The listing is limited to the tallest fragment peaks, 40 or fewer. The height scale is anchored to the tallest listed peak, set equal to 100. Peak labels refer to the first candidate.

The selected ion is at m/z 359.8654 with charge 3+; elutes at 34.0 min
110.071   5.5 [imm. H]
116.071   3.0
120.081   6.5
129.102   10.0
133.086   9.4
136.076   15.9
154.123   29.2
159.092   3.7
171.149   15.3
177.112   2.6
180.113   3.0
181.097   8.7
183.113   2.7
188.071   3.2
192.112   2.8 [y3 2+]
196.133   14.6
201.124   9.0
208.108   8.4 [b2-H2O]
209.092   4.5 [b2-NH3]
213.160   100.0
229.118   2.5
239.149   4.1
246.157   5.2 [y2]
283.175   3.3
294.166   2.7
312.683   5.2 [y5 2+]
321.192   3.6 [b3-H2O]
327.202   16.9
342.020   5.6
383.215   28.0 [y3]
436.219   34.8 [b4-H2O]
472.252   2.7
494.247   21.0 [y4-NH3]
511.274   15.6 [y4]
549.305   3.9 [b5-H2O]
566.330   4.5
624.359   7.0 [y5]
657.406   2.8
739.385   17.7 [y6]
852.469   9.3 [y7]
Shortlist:
* QPLDLQHRA (confident)
Precursor mass error: +1.6 ppm | Source protein: Basement membrane-specific heparan sulfate proteoglycan core protein (HSPG2, P98160) | Residues: 4372-4380 | Neutral mass: 1076.574 Da

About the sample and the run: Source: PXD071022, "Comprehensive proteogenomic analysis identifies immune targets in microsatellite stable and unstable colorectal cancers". Species sampled: Homo sapiens. Sample details: material: primary tumor tissue (colon); clinical group: colorectal adenocarcinoma; extract: HLA class I peptides (W6/32 immunoprecipitation). The peptides were measured without protease digestion. Which instrument? Orbitrap Ascend.